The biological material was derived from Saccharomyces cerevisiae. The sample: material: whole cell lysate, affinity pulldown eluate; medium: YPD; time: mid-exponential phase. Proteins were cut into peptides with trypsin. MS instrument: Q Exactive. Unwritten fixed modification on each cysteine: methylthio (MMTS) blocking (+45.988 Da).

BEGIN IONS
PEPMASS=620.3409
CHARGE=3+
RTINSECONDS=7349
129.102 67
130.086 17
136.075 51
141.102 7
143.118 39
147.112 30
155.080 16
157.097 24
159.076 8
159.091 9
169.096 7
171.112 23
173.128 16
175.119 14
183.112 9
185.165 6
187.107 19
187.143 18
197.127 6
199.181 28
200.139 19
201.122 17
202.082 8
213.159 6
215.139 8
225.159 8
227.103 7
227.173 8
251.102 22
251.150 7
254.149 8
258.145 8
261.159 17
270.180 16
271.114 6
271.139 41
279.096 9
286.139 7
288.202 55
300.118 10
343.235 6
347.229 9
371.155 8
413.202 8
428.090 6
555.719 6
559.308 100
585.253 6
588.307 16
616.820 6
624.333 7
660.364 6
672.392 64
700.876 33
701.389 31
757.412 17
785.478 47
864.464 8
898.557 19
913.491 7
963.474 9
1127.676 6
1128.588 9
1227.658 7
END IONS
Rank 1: GLVSSNSSTQLILPDSIK (99%)
Molecular formula: C80H139N21O29
Monoisotopic mass: 1858.0048 Da
Precursor error: -2.1 ppm
Intensity explained: 40%
Bonds covered: 9 of 17
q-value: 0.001
Protein match: SED5-binding protein 3 (SFB3, P38810)
Protein positions: 673-690
Organism: Saccharomyces cerevisiae
Observed mass: 1858.001 Da
What each peak is: 559.308 is y5, 129.102 is y1-H2O, 672.392 is y6, 785.478 is y7, 143.118 is a2, 147.112 is y1, 171.112 is b2, 898.557 is y8, 130.086 is y1-NH3, 270.180 is b3, 300.118 is internal PDS, 347.229 is y3, 413.202 is internal LPDS, 1127.676 is y10